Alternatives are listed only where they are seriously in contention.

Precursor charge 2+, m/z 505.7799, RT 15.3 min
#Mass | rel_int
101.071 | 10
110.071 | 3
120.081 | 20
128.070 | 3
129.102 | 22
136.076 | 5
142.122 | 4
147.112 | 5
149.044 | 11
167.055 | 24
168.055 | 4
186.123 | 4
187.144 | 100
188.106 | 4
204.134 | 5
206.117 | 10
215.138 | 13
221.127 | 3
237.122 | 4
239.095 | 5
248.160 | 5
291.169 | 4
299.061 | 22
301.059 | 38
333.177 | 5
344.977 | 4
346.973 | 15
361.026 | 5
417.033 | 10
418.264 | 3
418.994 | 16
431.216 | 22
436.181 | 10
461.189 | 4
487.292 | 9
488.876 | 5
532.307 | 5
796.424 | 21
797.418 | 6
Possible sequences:
  TITYNGITK, very likely, 85%
Calculated monoisotopic mass: 1009.5444 Da | Share of listed intensity explained: 41% | Cleavages seen: 5 of 8 | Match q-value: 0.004 | From protein: Allergen Asp f 7 (AFUA_4G06670, O42799) | Cleavage: one end was not made by the enzyme | Order not shown by the fragments: T1-I2, T3-Y4, G6-I7
Peak annotations:
129.102,y1-18
136.076,imm(Y)
147.112,y1
187.144,a2
215.138,b2
248.160,y2
418.264,y4
436.181,int(TYNG)
532.307,y5
796.424,y7

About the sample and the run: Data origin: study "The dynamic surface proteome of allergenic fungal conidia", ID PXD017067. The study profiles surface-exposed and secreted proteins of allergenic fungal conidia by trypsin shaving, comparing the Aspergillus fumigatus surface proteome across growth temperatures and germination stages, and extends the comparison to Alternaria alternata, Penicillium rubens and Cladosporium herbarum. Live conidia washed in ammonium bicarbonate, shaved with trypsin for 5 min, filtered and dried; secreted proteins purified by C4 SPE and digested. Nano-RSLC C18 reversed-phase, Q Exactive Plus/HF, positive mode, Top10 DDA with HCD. The enzyme used for digestion was trypsin.